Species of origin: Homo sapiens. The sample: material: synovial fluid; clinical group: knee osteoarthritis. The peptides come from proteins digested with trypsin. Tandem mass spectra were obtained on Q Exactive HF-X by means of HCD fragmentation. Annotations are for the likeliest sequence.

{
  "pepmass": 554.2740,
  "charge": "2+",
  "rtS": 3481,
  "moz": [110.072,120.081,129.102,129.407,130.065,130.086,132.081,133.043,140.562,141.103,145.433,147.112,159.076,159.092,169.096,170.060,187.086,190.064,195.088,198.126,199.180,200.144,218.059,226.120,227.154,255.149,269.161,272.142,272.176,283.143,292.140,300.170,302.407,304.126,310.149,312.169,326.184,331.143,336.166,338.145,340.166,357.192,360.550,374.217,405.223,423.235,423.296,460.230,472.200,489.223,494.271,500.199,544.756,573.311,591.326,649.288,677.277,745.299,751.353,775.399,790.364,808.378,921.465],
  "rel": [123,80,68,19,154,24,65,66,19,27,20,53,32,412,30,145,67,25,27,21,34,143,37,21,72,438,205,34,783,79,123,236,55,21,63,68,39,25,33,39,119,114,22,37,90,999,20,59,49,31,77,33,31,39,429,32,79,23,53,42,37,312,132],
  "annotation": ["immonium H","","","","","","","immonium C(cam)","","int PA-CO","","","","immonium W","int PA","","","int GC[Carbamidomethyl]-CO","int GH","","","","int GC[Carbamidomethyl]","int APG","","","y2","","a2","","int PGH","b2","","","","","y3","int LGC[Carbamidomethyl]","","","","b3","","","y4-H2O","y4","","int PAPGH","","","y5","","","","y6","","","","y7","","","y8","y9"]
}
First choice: WLGC[Carbamidomethyl]PAPGHL (99%)
PTMs: carbamidomethylation on C4 | Formula: C51H74N14O12S | Monoisotopic mass: 1106.5331 Da | Bonds covered: 8 of 9 | Protein match: Vitronectin (VTN, P04004) | Location: 469-478